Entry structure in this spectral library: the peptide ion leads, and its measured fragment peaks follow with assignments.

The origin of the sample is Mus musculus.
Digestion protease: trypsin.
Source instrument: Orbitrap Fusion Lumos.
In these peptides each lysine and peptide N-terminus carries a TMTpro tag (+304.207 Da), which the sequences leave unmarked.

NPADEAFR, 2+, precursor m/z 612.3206
```text
1220.713 / 6
1096.508 / 5
1091.496 / 5
1068.624 / 9
1063.609 / 7
1063.494 / 99
1062.494 / 49
1049.489 / 15
1045.468 / 14
994.468 / 11
919.426 / 7
902.450 / 20 [b6]
837.450 / 6
831.414 / 19 [b5]
805.381 / 42 [y7]
803.416 / 5 [a5]
788.358 / 9 [y7-NH3]
768.397 / 4
759.732 / 6
702.371 / 43 [b4]
671.361 / 5
668.848 / 5
637.291 / 6 [y5]
630.378 / 5
595.309 / 6
593.355 / 8
590.895 / 9
587.347 / 13 [b3]
548.371 / 12
536.446 / 5
522.266 / 100 [y4]
504.255 / 5 [y4-H2O]
497.301 / 9
484.203 / 5 [int(PADEA)]
451.319 / 13
419.256 / 64 [b1]
413.165 / 7 [int(PADE)]
393.223 / 39 [y3]
391.262 / 7 [a1]
376.195 / 5 [y3-NH3]
374.745 / 5
322.240 / 7
322.187 / 6 [y2]
321.209 / 8
316.115 / 5 [int(ADE)]
305.214 / 16 [whole tag]
305.160 / 22 [y2-NH3]
304.211 / 4
284.123 / 14 [int(PAD)]
245.076 / 7 [int(DE)]
233.180 / 8
230.169 / 17
190.346 / 4
184.586 / 4
183.148 / 4
175.118 / 51 [y1]
158.092 / 9 [y1-NH3]
149.428 / 3
122.265 / 3
120.080 / 13 [F immonium]
116.070 / 4
110.071 / 3
```
Assignment confidence: near certain, 99%